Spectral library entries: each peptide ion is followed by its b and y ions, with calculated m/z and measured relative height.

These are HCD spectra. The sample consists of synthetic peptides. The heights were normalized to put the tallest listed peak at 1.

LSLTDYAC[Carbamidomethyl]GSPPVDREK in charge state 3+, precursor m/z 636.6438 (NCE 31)
* 147.11/0.38 <y1>
* 201.12/0.56 <b2>
* 276.16/0.14 <y2>
* 420.73/0.36 <y7²⁺>
* 432.26/0.16 <y3>
* 572.77/0.09 <y10²⁺>
* 608.29/0.43 <y11²⁺>
* 689.82/0.31 <y12²⁺>
* 743.40/0.35 <y6>
* 747.34/0.40 <y13²⁺>
* 797.86/1.00 <y14²⁺>
* 840.46/0.73 <y7>
* 854.40/0.46 <y15²⁺>
* 897.92/0.71 <y16²⁺>
* 927.49/0.15 <y8>
* 984.51/0.24 <y9>
* 1144.54/0.19 <y10>
* 1215.58/0.10 <y11>

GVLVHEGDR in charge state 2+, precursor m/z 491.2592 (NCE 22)
* 157.10/0.11 <b2>
* 175.12/0.25 <y1>
* 270.18/0.60 <b3>
* 307.14/0.26 <y5²⁺>
* 347.17/0.10 <y3>
* 356.67/0.50 <y6²⁺>
* 369.25/0.22 <b4>
* 404.20/0.29 <b8²⁺>
* 413.21/0.96 <y7²⁺>
* 476.21/0.31 <y4>
* 506.31/0.13 <b5>
* 613.27/1.00 <y5>
* 712.34/0.39 <y6>
* 807.40/0.22 <b8>
* 825.42/0.21 <y7>

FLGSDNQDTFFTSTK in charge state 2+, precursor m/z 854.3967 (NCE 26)
* 147.11/0.10 <y1>
* 248.16/0.18 <y2>
* 261.16/0.72 <b2>
* 318.18/0.26 <b3>
* 335.19/0.50 <y3>
* 405.21/0.08 <b4>
* 436.24/0.65 <y4>
* 520.24/0.16 <b5>
* 537.76/0.01 <y9²⁺>
* 583.31/0.54 <y5>
* 594.78/0.04 <y10²⁺>
* 634.28/0.07 <b6>
* 652.29/0.03 <y11²⁺>
* 695.81/0.05 <y12²⁺>
* 724.32/0.32 <y13²⁺>
* 730.38/0.35 <y6>
* 762.34/0.06 <b7>
* 780.86/0.37 <y14²⁺>
* 831.42/0.37 <y7>
* 877.37/0.06 <b8>
* 946.45/0.66 <y8>
* 978.42/0.04 <b9>
* 1074.51/0.28 <y9>
* 1125.48/0.04 <b10>
* 1188.55/0.35 <y10>
* 1272.55/0.03 <b11>
* 1303.58/0.26 <y11>
* 1373.60/0.04 <b12>
* 1390.61/0.20 <y12>
* 1447.63/1.00 <y13>
* 1560.72/0.02 <y14>

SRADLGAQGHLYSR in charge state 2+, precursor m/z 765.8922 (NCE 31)
* 175.12/0.49 <y1>
* 244.14/0.18 <b2>
* 262.15/0.11 <y2>
* 425.21/0.11 <y3>
* 430.20/1.00 <b4>
* 497.25/0.39 <b10²⁺>
* 538.30/0.08 <y4>
* 543.29/0.12 <b5>
* 551.29/0.10 <y10²⁺>
* 553.79/0.20 <b11²⁺>
* 635.32/0.15 <b12²⁺>
* 671.35/0.09 <b7>
* 678.84/0.10 <b13²⁺>
* 722.38/0.09 <y13²⁺>
* 732.38/0.33 <y6>
* 856.43/0.15 <b9>
* 860.44/0.12 <y7>
* 988.50/0.25 <y9>
* 1101.58/0.93 <y10>
* 1106.57/0.09 <b11>
* 1216.61/0.10 <y11>
* 1287.64/0.28 <y12>

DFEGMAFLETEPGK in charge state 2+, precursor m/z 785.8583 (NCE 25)
* 147.11/0.04 <y1>
* 204.13/0.05 <y2>
* 263.10/0.46 <b2>
* 301.19/0.87 <y3>
* 392.15/0.21 <b3>
* 430.23/0.14 <y4>
* 449.17/0.30 <b4>
* 531.28/0.18 <y5>
* 580.21/0.20 <b5>
* 651.24/0.22 <b6>
* 654.81/0.11 <y12²⁺>
* 660.32/0.35 <y6>
* 773.40/0.49 <y7>
* 798.31/0.15 <b7>
* 911.40/0.09 <b8>
* 920.47/0.77 <y8>
* 991.51/1.00 <y9>
* 1040.44/0.05 <b9>
* 1122.55/0.21 <y10>
* 1141.49/0.04 <b10>
* 1179.57/0.75 <y11>
* 1270.53/0.04 <b11>
* 1308.61/0.26 <y12>

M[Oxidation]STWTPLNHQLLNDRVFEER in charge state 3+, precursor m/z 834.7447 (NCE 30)
* 175.12/0.15 <y1>
* 235.07/0.40 <b2>
* 304.16/0.20 <y2>
* 336.12/0.12 <b3>
* 418.22/0.06 <y6²⁺>
* 522.20/0.03 <b4>
* 532.76/0.02 <y8²⁺>
* 589.30/0.03 <y9²⁺>
* 623.25/0.04 <b5>
* 709.87/0.04 <y11²⁺>
* 778.40/0.07 <y12²⁺>
* 835.42/0.96 <y13²⁺>
* 835.44/0.96 <y6>
* 891.97/0.04 <y14²⁺>
* 940.49/1.00 <y15²⁺>
* 991.02/0.38 <y16²⁺>
* 1084.06/0.17 <y17²⁺>
* 1178.10/0.02 <y19²⁺>

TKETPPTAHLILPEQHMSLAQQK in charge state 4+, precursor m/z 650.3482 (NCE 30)
* 147.11/0.14 <y1>
* 230.15/0.41 <b2>
* 275.17/0.05 <y2>
* 359.19/0.20 <b3>
* 403.23/0.04 <y3>
* 460.24/0.07 <b4>
* 471.74/0.13 <y8²⁺>
* 474.27/0.04 <y4>
* 482.25/0.12 <b9²⁺>
* 535.77/0.05 <y9²⁺>
* 538.79/0.12 <b10²⁺>
* 591.65/0.06 <y15³⁺>
* 595.33/0.05 <b11²⁺>
* 598.66/0.05 <b16³⁺>
* 642.34/0.14 <b17³⁺>
* 648.82/0.45 <y11²⁺>
* 651.87/0.14 <b12²⁺>
* 674.38/0.35 <y6>
* 681.37/0.06 <y18³⁺>
* 705.36/0.13 <y12²⁺>
* 713.72/1.00 <y19³⁺>
* 747.40/0.28 <y20³⁺>
* 761.91/0.06 <y13²⁺>
* 790.41/0.06 <y21³⁺>
* 805.42/0.26 <y7>
* 818.45/0.05 <y14²⁺>
* 826.43/0.05 <b8>
* 942.48/0.16 <y8>
* 1021.55/0.11 <y18²⁺>
* 1070.07/0.05 <y19²⁺>
* 1296.64/0.06 <y11>

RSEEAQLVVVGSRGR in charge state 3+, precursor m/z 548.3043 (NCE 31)
* 175.12/0.21 <y1>
* 232.14/0.08 <y2>
* 238.14/0.04 <y4²⁺>
* 244.14/0.05 <b2>
* 266.65/0.06 <y5²⁺>
* 287.14/0.12 <b5²⁺>
* 316.19/0.27 <y6²⁺>
* 351.16/0.36 <b6²⁺>
* 365.72/0.34 <y7²⁺>
* 373.18/0.13 <b3>
* 407.71/0.63 <b7²⁺>
* 415.25/0.25 <y8²⁺>
* 457.24/0.44 <b8²⁺>
* 471.80/0.10 <y9²⁺>
* 475.27/0.12 <y4>
* 502.23/0.23 <b4>
* 506.77/0.15 <b9²⁺>
* 532.30/0.70 <y5>
* 535.83/0.06 <y10²⁺>
* 571.34/0.48 <y11²⁺>
* 573.26/0.21 <b5>
* 631.36/0.60 <y6>
* 635.86/0.29 <y12²⁺>
* 700.39/0.09 <y13²⁺>
* 701.32/1.00 <b6>
* 706.39/0.10 <b13²⁺>
* 730.43/0.54 <y7>
* 734.90/0.16 <b14²⁺>
* 743.90/0.94 <y14²⁺>
* 814.41/0.80 <b7>
* 829.50/0.15 <y8>
* 913.47/0.47 <b8>
* 1012.54/0.20 <b9>